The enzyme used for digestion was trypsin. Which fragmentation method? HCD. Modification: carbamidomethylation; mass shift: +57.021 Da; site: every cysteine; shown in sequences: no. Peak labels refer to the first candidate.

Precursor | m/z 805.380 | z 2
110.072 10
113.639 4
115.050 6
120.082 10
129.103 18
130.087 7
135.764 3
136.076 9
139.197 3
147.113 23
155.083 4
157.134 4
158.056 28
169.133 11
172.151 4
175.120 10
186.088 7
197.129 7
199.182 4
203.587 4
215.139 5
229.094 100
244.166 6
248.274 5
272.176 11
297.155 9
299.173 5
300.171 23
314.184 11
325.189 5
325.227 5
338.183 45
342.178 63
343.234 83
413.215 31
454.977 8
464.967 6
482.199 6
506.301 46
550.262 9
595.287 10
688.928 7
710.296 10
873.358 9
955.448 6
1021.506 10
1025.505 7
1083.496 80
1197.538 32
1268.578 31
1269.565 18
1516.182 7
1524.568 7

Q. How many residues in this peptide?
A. Residue count: 13.

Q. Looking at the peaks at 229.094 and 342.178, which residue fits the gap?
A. The difference is 113.084, which corresponds to leucine or isoleucine (L/I), residue mass 113.084.

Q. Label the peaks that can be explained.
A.
mz,ion
175.12,y_1 +R
338.18,y_2 +Y
550.26,y_4 +PD
710.30,y_5 +C
873.36,y_6 +Y
1083.50,y_8 +PL
1197.54,y_9 +N
1268.58,y_10 +A
158.06,b_1 +(+43.01)-N
229.09,b_2 +A
342.18,b_3 +L
413.22,b_4 +A
314.18,a_3
186.09,int AN
299.17,int LAN
325.19,int NPL
136.08,immonium Y

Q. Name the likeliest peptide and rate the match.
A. (+43.01)-NALANPLYCPDYR
Confidence in the match: very high

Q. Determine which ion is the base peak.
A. At m/z 229.094 the ion is b_2, which denotes the first 2 residues (NA), charge 1+.

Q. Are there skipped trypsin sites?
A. Count: 0.

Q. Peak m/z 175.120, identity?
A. The signal at m/z 175.120 corresponds to y_1, namely the last residue (R), charge 1+.

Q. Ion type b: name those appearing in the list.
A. b1, b2, b3 and b4.